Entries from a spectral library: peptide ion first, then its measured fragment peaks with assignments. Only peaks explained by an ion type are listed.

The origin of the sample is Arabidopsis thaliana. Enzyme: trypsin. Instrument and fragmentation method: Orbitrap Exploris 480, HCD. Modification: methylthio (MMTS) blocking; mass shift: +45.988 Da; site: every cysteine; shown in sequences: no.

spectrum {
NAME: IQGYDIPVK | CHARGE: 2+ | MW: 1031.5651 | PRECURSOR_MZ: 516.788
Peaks
129.103 (10) "y1-H2O"
130.087 (8) "y1-NH3"
136.076 (12) "immonium Y"
147.113 (29) "y1"
225.124 (16) "b2-NH3"
242.151 (19) "b2"
246.182 (6) "y2"
299.172 (3) "b3"
336.120 (16) "int GYD"
343.235 (100) "y3"
451.244 (24) "y8-H2O++"
456.319 (21) "y4"
464.177 (3) "int QGYD"
559.253 (5) "b5-H2O"
560.237 (4) "b5-NH3"
571.345 (6) "y5"
734.409 (8) "y6"
791.431 (64) "y7"
901.477 (5) "y8-H2O"
902.465 (21) "y8-NH3"
919.493 (17) "y8"
}
Conf.: 99%

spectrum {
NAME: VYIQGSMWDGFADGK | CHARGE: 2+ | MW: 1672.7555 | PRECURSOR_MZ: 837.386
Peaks
120.081 (3) "immonium F"
129.103 (6) "y1-H2O"
136.076 (45) "immonium Y"
147.113 (4) "y1"
159.092 (8) "immonium W"
186.088 (4) "int QG"
186.124 (2) "y2-H2O"
204.135 (20) "y2"
235.145 (83) "a2"
242.151 (17) "int IQ"
249.160 (12) "int YI-CO"
255.109 (3) "int QGS-H2O"
263.140 (100) "b2"
273.119 (2) "int QGS"
277.155 (6) "int YI"
299.172 (4) "int IQG"
301.151 (2) "y3-H2O"
302.115 (2) "int WD"
319.162 (12) "y3"
320.125 (2) "int DGF"
372.188 (2) "y4-H2O"
376.224 (10) "b3"
390.199 (18) "y4"
391.162 (3) "int DGFA"
405.214 (5) "int YIQ"
537.267 (7) "y5"
594.289 (42) "y6"
640.773 (12) "y12-H2O++"
649.780 (2) "y12++"
691.306 (3) "y7-H2O"
709.317 (31) "y7"
877.389 (3) "y8-H2O"
895.396 (32) "y8"
1026.437 (16) "y9"
1113.469 (15) "y10"
1152.478 (8) "y11-H2O"
1170.490 (71) "y11"
1280.539 (9) "y12-H2O"
1281.525 (37) "y12-NH3"
1298.550 (19) "y12"
1411.633 (15) "y13"
}
Conf.: 99%

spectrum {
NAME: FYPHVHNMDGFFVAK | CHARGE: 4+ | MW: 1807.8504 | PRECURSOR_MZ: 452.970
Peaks
120.081 (100) "immonium F"
129.103 (16) "y1-H2O"
130.087 (8) "y1-NH3"
136.076 (20) "immonium Y"
143.118 (2) "int VA-CO"
147.113 (14) "y1"
171.113 (2) "int VA"
200.140 (18) "y2-H2O"
201.124 (3) "y2-NH3"
218.151 (21) "y2"
219.150 (5) "int FV-CO"
232.647 (3) "y4++"
235.120 (4) "int PH"
247.145 (3) "int FV"
283.145 (19) "a2"
311.141 (4) "b2"
317.219 (10) "y3"
448.216 (2) "b7++"
464.289 (8) "y4"
471.249 (2) "int PHVH"
585.292 (3) "int PHVHN"
599.757 (4) "b10++"
783.404 (3) "y7"
}
Conf.: 99%

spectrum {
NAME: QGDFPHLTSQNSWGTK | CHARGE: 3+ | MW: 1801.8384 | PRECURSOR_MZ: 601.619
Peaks
120.081 (100) "immonium F"
129.103 (25) "y1-H2O"
130.087 (10) "y1-NH3"
147.113 (29) "y1"
159.092 (24) "immonium W"
169.061 (13) "b2-NH3"
186.088 (6) "b2"
207.124 (12) "int PH-CO"
223.156 (10) "int HL-CO"
235.120 (50) "int PH"
248.161 (15) "y2"
251.151 (9) "int HL"
283.104 (10) "b3-H2O"
284.088 (19) "b3-NH3"
305.182 (31) "y3"
332.647 (55) "b6-H2O++"
389.188 (10) "b7-H2O++"
401.698 (6) "y7-H2O++"
430.173 (17) "b4-H2O"
491.262 (18) "y4"
527.226 (23) "b5-H2O"
578.296 (24) "y5"
595.616 (23) "parent-H2O+++"
629.814 (14) "y11++"
664.286 (17) "b6-H2O"
665.274 (18) "b6-NH3"
669.334 (8) "y12-H2O++"
669.828 (15) "y12-NH3++"
675.310 (9) "y6-NH3"
678.343 (14) "y12++"
692.337 (35) "y6"
778.354 (21) "b14++"
803.371 (16) "y7-NH3"
837.903 (7) "y15++"
879.401 (10) "b8-NH3"
907.433 (27) "y8"
990.471 (13) "y9-H2O"
991.452 (11) "y9-NH3"
1008.476 (46) "y9"
1104.537 (11) "y10-NH3"
1121.563 (29) "y10"
}
Conf.: 99%

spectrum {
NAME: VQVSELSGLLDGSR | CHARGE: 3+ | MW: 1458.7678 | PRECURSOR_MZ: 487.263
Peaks
175.120 (16) "y1"
201.125 (10) "int LS"
228.135 (47) "b2"
302.148 (7) "y3-NH3"
315.167 (6) "int QVS"
319.173 (89) "y3"
327.204 (11) "b3"
434.201 (92) "y4"
525.267 (10) "b5-H2O"
543.279 (17) "b5"
547.285 (100) "y5"
660.368 (13) "y6"
717.390 (25) "y7"
800.418 (7) "b8"
804.426 (22) "y8"
917.511 (8) "y9"
}
Conf.: 99%